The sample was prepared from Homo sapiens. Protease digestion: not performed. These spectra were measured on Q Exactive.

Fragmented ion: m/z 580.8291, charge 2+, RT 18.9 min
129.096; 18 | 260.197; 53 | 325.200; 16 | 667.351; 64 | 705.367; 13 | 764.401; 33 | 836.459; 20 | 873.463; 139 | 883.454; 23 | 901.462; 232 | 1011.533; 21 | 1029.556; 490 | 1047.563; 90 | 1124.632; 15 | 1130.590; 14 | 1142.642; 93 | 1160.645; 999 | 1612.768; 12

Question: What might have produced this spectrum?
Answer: {"APRPSTGPHKL": "99%"}

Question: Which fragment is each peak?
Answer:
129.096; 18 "?" | 260.197; 53 "y2" | 325.200; 16 "b3" | 667.351; 64 "b7" | 705.367; 13 "?" | 764.401; 33 "b8" | 836.459; 20 "y8" | 873.463; 139 "a9" | 883.454; 23 "b9-H2O" | 901.462; 232 "b9" | 1011.533; 21 "?" | 1029.556; 490 "b10" | 1047.563; 90 "?" | 1124.632; 15 "?" | 1130.590; 14 "?" | 1142.642; 93 "?" | 1160.645; 999 "precursor" | 1612.768; 12 "?"

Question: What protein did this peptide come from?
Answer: Small ribosomal subunit protein eS4, X isoform (RPS4X, P62701), residues 28 to 38; number of other genes with the same peptide: 2.

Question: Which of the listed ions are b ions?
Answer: b3, b7, b8, b9 and b10.

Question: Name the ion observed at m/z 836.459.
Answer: The signal at m/z 836.459 is annotated y8: the last 8 residues (PSTGPHKL), charge 1+.

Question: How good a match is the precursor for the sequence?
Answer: From the calculated m/z, 580.8304, an error of -2.2 ppm follows.